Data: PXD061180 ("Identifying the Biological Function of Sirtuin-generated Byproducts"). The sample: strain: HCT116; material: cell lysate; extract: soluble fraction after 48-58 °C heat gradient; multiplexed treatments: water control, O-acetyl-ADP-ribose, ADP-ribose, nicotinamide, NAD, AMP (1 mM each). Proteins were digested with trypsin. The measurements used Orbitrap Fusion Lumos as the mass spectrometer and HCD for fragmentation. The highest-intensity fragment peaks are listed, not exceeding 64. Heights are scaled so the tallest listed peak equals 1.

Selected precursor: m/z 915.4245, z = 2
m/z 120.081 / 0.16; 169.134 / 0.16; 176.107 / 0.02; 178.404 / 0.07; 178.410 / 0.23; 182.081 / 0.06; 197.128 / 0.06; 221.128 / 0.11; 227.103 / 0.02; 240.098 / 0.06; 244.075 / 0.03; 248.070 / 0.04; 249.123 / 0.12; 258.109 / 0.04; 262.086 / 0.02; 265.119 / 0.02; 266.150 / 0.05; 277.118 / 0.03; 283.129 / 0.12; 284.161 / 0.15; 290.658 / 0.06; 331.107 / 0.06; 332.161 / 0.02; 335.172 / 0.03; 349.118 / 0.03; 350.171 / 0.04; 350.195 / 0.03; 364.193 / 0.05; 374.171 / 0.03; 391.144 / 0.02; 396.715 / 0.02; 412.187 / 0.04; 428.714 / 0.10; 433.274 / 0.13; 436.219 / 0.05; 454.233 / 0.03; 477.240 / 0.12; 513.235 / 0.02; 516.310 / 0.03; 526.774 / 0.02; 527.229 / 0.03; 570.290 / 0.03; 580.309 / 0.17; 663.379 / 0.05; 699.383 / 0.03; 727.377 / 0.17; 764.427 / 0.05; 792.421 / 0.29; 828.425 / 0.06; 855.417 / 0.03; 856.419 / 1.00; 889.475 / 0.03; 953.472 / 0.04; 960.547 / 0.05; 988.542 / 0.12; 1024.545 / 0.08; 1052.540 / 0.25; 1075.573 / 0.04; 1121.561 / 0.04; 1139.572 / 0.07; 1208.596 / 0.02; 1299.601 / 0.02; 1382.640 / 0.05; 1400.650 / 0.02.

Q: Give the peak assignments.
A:
120.081,Imm-F
169.134,int(PV-CO)
182.081,y1
197.128,int(PV)
221.128,int(TF-CO)
227.103,int(EP)
244.075,int(C[+57.0215]T-H2O)
248.070,int(SC[+57.0215])
249.123,int(TF)
262.086,int(C[+57.0215]T)
265.119,y2-H2O
266.150,int(PVS-H2O)
277.118,int(FE)
283.129,y2
284.161,int(PVS)
331.107,int(SC[+57.0215]T-H2O)
332.161,int(TFT-H2O)
349.118,int(SC[+57.0215]T)
350.171,int(TFT)
374.171,int(FEP)
412.187,y3-H2O
433.274,b1
513.235,y4-H2O
516.310,b2-CH4SO
580.309,b2
663.379,b3-CH4SO
699.383,a3
727.377,b3
792.421,b4-CH4SO
828.425,a4
856.419,b4
889.475,b5-CH4SO
953.472,b5
988.542,b6-CH4SO
1024.545,a6
1052.540,b6
1075.573,b7-CH4SO
1121.561,b7-H2O
1139.572,b7
1299.601,b8
1382.640,b9-H2O
1400.650,b9

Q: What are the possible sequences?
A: [+304.2071]-QM[+15.9949]FEPVSC[+57.0215]TFTY [almost certain]